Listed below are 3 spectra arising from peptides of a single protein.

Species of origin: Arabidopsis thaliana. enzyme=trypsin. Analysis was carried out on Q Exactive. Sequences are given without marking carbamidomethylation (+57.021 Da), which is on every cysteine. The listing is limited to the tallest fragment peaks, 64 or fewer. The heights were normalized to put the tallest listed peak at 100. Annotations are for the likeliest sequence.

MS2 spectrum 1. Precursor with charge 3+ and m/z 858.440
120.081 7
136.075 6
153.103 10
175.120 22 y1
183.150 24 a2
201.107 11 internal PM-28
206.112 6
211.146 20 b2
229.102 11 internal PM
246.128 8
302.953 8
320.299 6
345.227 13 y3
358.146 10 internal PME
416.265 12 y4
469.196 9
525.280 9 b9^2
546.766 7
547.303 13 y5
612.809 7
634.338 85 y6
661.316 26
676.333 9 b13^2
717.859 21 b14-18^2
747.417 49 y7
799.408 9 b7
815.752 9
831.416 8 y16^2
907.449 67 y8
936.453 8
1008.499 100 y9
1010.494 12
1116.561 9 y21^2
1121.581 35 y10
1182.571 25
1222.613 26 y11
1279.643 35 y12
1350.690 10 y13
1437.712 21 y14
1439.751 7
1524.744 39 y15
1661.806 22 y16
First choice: LPMENTLIHSSAGTLTCLSMAGIR
Posterior probability: 99%
Not ruled out: none in contention

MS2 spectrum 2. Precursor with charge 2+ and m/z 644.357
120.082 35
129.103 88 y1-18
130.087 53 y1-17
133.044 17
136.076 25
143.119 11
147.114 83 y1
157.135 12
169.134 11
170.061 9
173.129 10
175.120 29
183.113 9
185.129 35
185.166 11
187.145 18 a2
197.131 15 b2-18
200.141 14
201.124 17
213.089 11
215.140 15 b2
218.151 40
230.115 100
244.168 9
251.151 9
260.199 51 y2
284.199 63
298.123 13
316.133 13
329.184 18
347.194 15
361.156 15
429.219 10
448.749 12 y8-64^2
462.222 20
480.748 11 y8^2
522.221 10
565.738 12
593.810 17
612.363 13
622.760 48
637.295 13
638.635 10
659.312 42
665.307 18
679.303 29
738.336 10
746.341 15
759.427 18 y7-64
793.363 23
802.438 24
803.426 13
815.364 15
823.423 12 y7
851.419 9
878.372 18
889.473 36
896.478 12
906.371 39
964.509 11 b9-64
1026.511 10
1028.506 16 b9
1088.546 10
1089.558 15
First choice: ITLHM(ox)TSLDLK
Posterior probability: 98%
Not ruled out: none in contention

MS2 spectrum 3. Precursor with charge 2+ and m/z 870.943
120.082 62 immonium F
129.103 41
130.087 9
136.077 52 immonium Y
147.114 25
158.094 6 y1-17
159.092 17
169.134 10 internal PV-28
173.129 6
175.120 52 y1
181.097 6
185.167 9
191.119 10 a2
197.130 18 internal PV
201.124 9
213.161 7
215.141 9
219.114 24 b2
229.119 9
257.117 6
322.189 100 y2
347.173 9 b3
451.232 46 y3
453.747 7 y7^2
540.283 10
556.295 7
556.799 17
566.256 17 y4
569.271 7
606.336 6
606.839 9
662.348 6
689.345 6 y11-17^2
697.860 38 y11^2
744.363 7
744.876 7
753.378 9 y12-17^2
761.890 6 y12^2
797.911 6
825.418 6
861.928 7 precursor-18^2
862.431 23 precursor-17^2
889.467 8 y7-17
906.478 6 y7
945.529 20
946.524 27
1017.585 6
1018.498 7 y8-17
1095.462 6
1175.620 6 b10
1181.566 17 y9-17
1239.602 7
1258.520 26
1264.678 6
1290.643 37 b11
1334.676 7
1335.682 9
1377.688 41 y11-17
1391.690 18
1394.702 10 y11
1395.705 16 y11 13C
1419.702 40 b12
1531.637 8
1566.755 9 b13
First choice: FAQPVYEAIRDEFR
Posterior probability: 99%
Not ruled out: none in contention

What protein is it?
Aspartyl protease AED3 (AED3, O04496).

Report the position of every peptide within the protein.
FAQPVYEAIRDEFR (336-349), ITLHMTSLDLK (378-388), LPMENTLIHSSAGTLTCLSMAGIR (389-412).

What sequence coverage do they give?
11% coverage, from 49 of 449 residues.